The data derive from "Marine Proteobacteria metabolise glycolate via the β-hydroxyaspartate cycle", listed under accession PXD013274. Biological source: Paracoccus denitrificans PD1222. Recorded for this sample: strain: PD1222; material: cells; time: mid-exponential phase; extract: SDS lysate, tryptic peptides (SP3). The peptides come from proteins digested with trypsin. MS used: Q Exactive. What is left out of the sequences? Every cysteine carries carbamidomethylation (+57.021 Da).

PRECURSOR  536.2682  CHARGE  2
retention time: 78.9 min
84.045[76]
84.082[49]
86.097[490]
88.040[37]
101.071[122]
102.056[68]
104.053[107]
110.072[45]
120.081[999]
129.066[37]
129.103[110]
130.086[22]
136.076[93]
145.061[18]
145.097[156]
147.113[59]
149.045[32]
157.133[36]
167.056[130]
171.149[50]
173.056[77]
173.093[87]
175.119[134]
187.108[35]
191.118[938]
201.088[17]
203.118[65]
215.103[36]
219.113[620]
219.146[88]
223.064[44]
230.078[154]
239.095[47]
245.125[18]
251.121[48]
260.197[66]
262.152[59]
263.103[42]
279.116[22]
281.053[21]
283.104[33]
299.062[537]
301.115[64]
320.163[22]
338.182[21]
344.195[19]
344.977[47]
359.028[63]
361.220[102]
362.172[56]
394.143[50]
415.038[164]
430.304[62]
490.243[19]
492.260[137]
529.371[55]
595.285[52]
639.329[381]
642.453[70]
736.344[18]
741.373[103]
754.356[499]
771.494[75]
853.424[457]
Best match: AFVDFMVSR (99%)
Mods: none
Theoretical neutral mass: 1070.5219 Da
Mass error: -0.1 ppm
Intensity explained: 57%
Source protein: Transcriptional regulator, LysR family (Pden_0231, A1AYK1)
Protein positions: 283-291
Peaks accounted for:
175.119	y(1)
262.152	y(2)
361.220	y(3)
492.260	y(4)
639.329	y(5)
754.356	y(6)
853.424	y(7)
219.113	b(2)
245.125	y(2)-NH3
344.195	y(3)-NH3
736.344	y(6)-H2O
191.118	a(2)
187.108	int VS
215.103	int VD
251.121	int FM-CO
263.103	int DF
279.116	int FM
362.172	int FVD
394.143	int DFM
88.040	imm D
104.053	imm M
120.081	imm F
Looks chimeric with: DGGAEIVGLLK/2 at m/z 536.31, with y(1) 147.113, b(2) 173.056, b(3) 230.078, y(2) 260.197, b(4) 301.115, y(4) 430.304, y(5) 529.371, y(6) 642.453, y(7) 771.494